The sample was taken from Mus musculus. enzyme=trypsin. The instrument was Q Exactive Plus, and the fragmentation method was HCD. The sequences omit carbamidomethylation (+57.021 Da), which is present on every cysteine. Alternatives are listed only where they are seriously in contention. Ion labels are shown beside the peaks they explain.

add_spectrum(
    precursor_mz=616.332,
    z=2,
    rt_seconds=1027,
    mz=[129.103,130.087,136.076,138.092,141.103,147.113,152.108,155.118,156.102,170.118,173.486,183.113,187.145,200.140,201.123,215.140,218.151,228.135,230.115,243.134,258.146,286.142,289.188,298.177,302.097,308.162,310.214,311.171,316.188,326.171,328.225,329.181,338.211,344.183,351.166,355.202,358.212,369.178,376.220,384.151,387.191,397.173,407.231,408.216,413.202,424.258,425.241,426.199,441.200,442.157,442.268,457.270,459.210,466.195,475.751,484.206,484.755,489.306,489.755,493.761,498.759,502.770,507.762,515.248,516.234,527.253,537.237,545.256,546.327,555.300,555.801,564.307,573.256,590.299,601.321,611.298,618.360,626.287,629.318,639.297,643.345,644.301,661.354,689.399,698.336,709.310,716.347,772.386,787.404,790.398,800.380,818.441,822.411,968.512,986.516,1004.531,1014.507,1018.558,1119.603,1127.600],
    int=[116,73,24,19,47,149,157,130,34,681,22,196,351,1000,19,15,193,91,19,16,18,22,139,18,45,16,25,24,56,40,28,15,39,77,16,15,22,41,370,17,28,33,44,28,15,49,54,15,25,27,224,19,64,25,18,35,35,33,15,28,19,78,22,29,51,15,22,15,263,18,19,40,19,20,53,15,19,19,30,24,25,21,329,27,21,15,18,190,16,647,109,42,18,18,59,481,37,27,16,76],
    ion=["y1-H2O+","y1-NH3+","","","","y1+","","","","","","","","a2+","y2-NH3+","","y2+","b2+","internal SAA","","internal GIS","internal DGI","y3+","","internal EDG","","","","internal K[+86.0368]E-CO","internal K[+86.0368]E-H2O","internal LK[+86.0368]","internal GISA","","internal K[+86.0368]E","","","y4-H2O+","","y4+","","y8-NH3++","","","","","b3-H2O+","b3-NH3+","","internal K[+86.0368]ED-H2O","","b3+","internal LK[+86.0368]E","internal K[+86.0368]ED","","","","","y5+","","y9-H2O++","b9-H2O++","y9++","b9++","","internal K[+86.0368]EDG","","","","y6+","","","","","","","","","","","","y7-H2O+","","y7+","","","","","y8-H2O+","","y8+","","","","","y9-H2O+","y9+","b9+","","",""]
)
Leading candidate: NLK[+86.0368]EDGISAAK (0.90)
PTMs: hydroxyisobutyrylation on K3
Formula: C52H90N14O20
Calculated mass: 1230.6456 Da
Intensity explained: 64%
Bond coverage: 9 of 10
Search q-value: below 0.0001
Neutral mass: 1230.649 Da